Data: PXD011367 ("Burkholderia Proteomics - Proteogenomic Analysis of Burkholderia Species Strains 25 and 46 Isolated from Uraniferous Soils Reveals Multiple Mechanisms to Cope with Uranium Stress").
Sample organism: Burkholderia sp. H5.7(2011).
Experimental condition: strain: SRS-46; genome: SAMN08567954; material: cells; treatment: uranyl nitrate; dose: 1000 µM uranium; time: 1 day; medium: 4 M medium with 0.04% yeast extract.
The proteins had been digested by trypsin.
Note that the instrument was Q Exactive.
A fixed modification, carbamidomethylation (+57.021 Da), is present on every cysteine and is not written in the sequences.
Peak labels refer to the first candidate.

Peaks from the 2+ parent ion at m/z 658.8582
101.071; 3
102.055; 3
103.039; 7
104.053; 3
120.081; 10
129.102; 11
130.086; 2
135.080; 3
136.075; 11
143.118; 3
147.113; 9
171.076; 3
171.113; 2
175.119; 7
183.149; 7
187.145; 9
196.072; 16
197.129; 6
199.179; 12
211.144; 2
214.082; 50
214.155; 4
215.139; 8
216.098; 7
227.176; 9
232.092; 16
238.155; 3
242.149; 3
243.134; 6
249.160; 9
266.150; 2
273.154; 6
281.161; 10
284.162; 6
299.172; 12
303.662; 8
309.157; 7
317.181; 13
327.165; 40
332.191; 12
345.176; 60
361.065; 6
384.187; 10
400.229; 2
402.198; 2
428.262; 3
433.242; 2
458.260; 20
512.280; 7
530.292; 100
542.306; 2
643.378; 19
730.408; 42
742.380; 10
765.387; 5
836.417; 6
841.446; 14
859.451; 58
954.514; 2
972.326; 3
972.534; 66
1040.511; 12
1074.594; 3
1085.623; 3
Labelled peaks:
y1 +K	147.113
y3 +GQ	332.191
y4 +T	433.242
y5 +P	530.292
y6 +L	643.378
y7 +S	730.408
y8 +E	859.451
y9 +L	972.534
y10 +I	1085.623
b2 +(carb)-ST	232.092
b3 +I	345.176
b4 +L	458.260
y1-H2O	129.102
y1-NH3	130.086
y5-H2O	512.280
y8-H2O	841.446
b2-H2O	214.082
b3-H2O	327.165
a3	317.181
int(LP-CO)	183.149
int(TI-CO)	187.145
int(TI-H2O)	197.129
int(IL-CO)	199.179
int(LP)	211.144
int(TI)	215.139
int(IL)	227.176
int(LE)	243.134
int(PTGQ)	384.187
imm Q	101.071
imm E	102.055
Shortlist:
  (carb)-STILESLPTGQK: good, 90%
Modifications: carbamylation on the N-terminus
Monoisotopic mass: 1315.6983 Da
Precursor error: +2.7 ppm
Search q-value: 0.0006
Residues whose order the peaks leave open: S1-T2, G10-Q11